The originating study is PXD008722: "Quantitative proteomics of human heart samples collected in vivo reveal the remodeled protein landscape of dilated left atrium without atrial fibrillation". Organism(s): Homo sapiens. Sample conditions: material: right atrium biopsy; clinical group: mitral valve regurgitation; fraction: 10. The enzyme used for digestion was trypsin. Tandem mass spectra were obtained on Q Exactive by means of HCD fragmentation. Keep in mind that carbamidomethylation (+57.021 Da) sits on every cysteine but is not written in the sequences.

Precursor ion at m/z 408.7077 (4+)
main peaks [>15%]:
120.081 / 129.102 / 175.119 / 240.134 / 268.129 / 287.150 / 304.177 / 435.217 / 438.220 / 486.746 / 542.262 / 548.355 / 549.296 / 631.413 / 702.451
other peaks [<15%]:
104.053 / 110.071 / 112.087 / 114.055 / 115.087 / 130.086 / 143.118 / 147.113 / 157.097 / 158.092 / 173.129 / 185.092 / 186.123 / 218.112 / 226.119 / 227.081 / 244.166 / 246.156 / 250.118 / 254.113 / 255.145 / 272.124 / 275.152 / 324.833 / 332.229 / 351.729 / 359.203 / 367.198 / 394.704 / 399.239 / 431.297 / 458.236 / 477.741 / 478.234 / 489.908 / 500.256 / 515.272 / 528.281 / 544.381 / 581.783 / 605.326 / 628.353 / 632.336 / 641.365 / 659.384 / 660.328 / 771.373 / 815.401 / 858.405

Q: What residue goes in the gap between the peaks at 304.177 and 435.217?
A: They sit 131.040 apart, and that matches methionine (M) (residue mass 131.040).

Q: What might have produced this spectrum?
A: FRMPQPSSGRESPR (99%)

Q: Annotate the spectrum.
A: y1 (175.12) | y3 (359.20) | y7++ (394.70) | y8++ (438.22) | y9++ (486.75) | y9+++ (324.83) | b2 (304.18) | b3 (435.22) | b3++ (218.11) | b5 (660.33) | y1-NH3 (158.09) | y2-NH3 (255.15) | y7-NH3 (771.37) | y8-NH3 (858.41) | y9-H2O++ (477.74) | y9-NH3++ (478.23) | y10-NH3++ (542.26) | b2-NH3 (287.15) | a5 (632.34) | int. PS-CO (157.10) | int. PS (185.09) | int. PQ (226.12) | int. PSS-H2O (254.11) | int. PSS (272.12) | M immonium (104.05) | R-NH3 immonium (112.09) | F immonium (120.08)